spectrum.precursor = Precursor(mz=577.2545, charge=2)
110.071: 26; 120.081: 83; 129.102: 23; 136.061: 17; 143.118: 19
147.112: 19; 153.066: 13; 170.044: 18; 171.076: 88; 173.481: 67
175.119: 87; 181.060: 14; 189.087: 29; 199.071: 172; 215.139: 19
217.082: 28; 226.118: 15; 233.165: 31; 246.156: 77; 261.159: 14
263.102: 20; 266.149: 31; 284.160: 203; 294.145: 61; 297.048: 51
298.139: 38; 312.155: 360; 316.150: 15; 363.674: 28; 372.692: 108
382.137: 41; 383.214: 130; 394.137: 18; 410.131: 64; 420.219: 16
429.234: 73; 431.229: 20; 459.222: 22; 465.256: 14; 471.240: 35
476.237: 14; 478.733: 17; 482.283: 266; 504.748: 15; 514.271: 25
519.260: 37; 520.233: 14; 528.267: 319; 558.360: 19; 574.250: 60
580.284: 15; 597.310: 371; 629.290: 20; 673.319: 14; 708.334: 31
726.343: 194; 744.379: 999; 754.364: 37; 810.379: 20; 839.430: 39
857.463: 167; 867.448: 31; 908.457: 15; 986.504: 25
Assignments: 175.119 [y1], 246.156 [y2], 383.214 [y3], 482.283 [y4], 597.310 [y5], 744.379 [y6], 372.692 [y6++], 857.463 [y7], 429.234 [y7++], 986.504 [y8], 297.048 [b2], 410.131 [b3], 465.256 [y4-NH3], 580.284 [y5-NH3], 199.071 [b2-H3PO4], 312.155 [b3-H3PO4], 459.222 [b4-H3PO4], 574.250 [b5-H3PO4], 673.319 [b6-H3PO4], 810.379 [b7-H3PO4], 382.137 [a3], 528.267 [precursor-H3PO4++], 233.165 [int(IF-CO)], 261.159 [int(IF)], 263.102 [int(FD)], 110.071 [imm(H)], 120.081 [imm(F)]
ID: S(ph)EIFDVHAR [0.99]
Modified residues: phosphorylation on S1
Chemical formula: C47H73N14O18P
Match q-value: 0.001
From protein: Enolase (eno, T0D603)
Residues: 2-10
Taxon: Alicyclobacillus acidoterrestris

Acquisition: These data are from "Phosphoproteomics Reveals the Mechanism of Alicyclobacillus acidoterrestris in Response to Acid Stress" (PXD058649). Sample origin: Alicyclobacillus acidoterrestris. Sample details: material: cells; medium: AAM medium. Digestion of the proteins employed trypsin. Recorded with HCD fragmentation (instrument: Q Exactive HF).